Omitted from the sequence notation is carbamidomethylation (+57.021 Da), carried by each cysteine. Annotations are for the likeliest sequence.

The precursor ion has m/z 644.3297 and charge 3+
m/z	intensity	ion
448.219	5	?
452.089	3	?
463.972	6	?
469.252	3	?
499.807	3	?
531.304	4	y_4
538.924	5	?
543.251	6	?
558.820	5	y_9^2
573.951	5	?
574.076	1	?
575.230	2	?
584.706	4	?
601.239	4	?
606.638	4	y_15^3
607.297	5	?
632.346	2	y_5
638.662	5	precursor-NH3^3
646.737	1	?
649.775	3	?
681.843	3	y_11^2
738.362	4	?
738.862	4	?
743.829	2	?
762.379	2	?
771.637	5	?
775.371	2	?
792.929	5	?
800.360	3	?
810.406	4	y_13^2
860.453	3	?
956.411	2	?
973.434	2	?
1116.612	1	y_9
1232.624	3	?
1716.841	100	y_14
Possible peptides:
- LTPEQMDQVKETGWLR (high)
Theoretical neutral mass: 1929.9618 Da | Precursor error: +2.8 ppm | Matched intensity: 58% | Cleavages seen: 7 of 15 | Observed mass: 1929.967 Da

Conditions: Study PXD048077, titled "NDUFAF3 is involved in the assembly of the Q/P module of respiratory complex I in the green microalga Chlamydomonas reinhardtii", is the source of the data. Taxonomy: Chlamydomonas reinhardtii. Sample details: material: purified mitochondria; extract: immunoprecipitation eluate. Proteins were digested with trypsin. Instrument | Q Exactive.